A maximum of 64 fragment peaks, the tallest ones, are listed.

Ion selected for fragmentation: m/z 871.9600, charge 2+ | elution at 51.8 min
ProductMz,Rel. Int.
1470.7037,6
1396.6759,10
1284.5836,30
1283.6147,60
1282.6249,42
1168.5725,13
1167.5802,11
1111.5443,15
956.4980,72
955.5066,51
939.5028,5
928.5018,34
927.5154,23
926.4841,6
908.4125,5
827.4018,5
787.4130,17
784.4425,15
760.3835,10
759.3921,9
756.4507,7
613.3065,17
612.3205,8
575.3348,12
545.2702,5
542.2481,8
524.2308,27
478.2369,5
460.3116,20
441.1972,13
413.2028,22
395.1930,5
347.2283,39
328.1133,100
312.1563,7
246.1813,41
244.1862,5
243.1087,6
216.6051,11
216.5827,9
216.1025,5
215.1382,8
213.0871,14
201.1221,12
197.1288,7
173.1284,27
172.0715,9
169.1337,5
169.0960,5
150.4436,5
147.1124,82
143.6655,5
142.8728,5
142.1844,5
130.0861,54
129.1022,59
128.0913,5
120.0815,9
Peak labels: 147.1124 is y1+ +K, 246.1813 is y2+ +V, 347.2283 is y3+ +T, 460.3116 is y4+ +I, 575.3348 is y5+ +D, 787.4130 is y7+ +PD, 172.0715 is b2+ +GN, 243.1087 is b3+ +A, 613.3065 is b6+ +N[Deamidated]VR, 760.3835 is b7+ +F, 956.4980 is b9+ +PV, 1168.5725 is b11+ +PD, 1283.6147 is b12+ +D, 1396.6759 is b13+ +I, 129.1022 is y1-H2O+, 130.0861 is y1-NH3+, 928.5018 is a9+, 169.1337 is PV-CO internal, 173.1284 is TV-CO internal, 197.1288 is PV internal, 201.1221 is TV internal, 213.0871 is PD internal, 215.1382 is IT internal, 312.1563 is VPD internal, 328.1133 is PDD internal, 441.1972 is PDDI internal, 524.2308 is PVPDD internal, 542.2481 is PDDIT internal, 120.0815 is Imm-F
Possible peptides:
- GNAN[Deamidated]VRFPVPDDITVK - 75%
- another sequence or form - 25%
Observed mass: 1741.905 Da

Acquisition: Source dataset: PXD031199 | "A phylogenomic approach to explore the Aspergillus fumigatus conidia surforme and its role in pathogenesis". Experimental condition: material: conidial surface peptides (trypsin shaving); medium: potato dextrose agar. The digestion used trypsin. The instrument was Q Exactive HF.